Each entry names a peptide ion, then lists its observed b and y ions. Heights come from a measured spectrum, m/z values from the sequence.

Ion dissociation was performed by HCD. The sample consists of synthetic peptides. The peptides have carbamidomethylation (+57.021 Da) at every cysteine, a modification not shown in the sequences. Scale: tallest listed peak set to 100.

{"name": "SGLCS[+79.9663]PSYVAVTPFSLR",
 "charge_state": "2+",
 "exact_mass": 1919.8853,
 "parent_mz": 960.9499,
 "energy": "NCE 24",
 "mz": [175.12,258.14,288.20,375.24,418.18,619.36,720.40,819.47,832.38,890.51,932.32,989.58,1031.39,1102.43,1152.64,1201.50,1239.67,1302.54,1336.73,1503.72],
 "relInt": [7,4,3,7,8,73,100,24,6,68,5,40,13,7,10,27,3,8,24,7],
 "ion": ["y1","b3","y2","y3","b4","y5","y6","y7","y14(2+)","y8","b8","y9","b9","b10","y10","b11","y11","b12","y12","y13"]}

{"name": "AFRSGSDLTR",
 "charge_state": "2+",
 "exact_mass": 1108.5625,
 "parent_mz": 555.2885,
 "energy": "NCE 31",
 "mz": [175.12,389.25,721.33,735.36],
 "relInt": [40,80,100,40],
 "ion": ["y1","y3","b7","y7"]}

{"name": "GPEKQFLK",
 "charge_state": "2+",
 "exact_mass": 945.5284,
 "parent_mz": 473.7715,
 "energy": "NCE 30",
 "mz": [147.11,155.08,260.20,284.12,344.18,396.73,400.72,407.27,412.22,445.26,535.32,540.28,663.42,687.35,792.46,800.43],
 "relInt": [100,52,29,32,4,2,4,21,16,77,32,18,62,51,73,54],
 "ion": ["y1","b2","y2","b3","b6(2+)","y6(2+)","b7(2+)","y3","b4","y7(2+)","y4","b5","y5","b6","y6","b7"]}

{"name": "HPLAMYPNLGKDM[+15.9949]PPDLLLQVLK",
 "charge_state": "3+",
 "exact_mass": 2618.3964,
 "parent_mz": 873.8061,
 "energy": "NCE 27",
 "mz": [147.11,235.12,260.20,348.20,359.27,419.24,487.32,550.28,568.36,669.34,713.34,742.85,763.44,791.95,826.58,897.42,924.44,954.04,1010.51,1035.57,1037.52,1038.66,1067.05,1094.55,1101.09,1131.08,1135.71,1193.15,1241.68,1282.74,1397.77],
 "relInt": [11,100,16,5,11,5,11,11,32,16,16,32,5,11,16,5,5,32,11,16,11,11,5,11,11,5,53,63,32,11,11],
 "ion": ["y1","b2","y2","b3","y3","b4","y4","b5","y10(2+)","b12(2+)","b6","b13(2+)","y13(2+)","y14(2+)","y7","b16(2+)","b8","y17(2+)","b18(2+)","y18(2+)","b9","y9","b19(2+)","b10","y19(2+)","b20(2+)","y10","y21(2+)","y22(2+)","y11","y12"]}